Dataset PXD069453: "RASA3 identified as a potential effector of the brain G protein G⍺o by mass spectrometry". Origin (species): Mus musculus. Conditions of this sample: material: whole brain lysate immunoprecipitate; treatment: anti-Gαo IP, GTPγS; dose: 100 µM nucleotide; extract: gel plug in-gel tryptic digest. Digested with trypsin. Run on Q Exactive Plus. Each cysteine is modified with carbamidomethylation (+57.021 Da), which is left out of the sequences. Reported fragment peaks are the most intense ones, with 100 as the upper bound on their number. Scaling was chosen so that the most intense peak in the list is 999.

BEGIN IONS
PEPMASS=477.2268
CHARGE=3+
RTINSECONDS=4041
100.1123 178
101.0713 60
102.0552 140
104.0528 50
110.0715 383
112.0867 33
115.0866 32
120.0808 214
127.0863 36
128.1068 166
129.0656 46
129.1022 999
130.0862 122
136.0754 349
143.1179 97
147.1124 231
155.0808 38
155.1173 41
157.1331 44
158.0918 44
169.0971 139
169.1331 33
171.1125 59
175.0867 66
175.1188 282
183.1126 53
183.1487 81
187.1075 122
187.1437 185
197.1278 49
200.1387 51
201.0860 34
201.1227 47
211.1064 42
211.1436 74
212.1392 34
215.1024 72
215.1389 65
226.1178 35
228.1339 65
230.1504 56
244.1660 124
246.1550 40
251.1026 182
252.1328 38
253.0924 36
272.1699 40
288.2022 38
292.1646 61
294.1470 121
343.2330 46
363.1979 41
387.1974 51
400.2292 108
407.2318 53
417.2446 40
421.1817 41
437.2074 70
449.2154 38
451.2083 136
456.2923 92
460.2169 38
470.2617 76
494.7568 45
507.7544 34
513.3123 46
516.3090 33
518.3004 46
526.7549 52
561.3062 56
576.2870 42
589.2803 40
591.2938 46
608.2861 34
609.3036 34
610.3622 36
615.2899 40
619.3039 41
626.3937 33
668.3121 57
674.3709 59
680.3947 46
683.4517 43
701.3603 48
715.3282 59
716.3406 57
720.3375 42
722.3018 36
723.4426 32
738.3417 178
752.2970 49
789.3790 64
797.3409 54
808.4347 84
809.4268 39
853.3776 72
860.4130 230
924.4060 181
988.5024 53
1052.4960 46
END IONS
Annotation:
y1-18: 129.1022
immonium Y: 136.0754
y1: 147.1124
y7-64: 860.4130
y7: 924.4060
y5: 738.3417
immonium E: 102.0552
a2: 187.1075
y1-17: 130.0862
y2: 294.1470
y6: 853.3776
b2: 215.1024
y6-64: 789.3790
y2-64: 230.1504
y8-64: 988.5024
y3: 407.2318
y8^2: 526.7549
immonium M: 104.0528
y4-18: 591.2938
y3-64: 343.2330
y8: 1052.4960
y8-64^2: 494.7568
y5-18: 720.3375
y9-64^2: 576.2870
int(YKA): 363.1979
y9^2: 608.2861
y4: 609.3036
Peptide: VDYKADEW(ox)LM(ox)K
Estimated confidence: 90%
Modifications: oxidation on W8 and oxidation on M10; Chemical formula: C64H96N14O21S; Monoisotopic mass: 1428.6595 Da; Precursor error: -0.7 ppm; Explained intensity: 41%; Bonds covered: 9 of 10; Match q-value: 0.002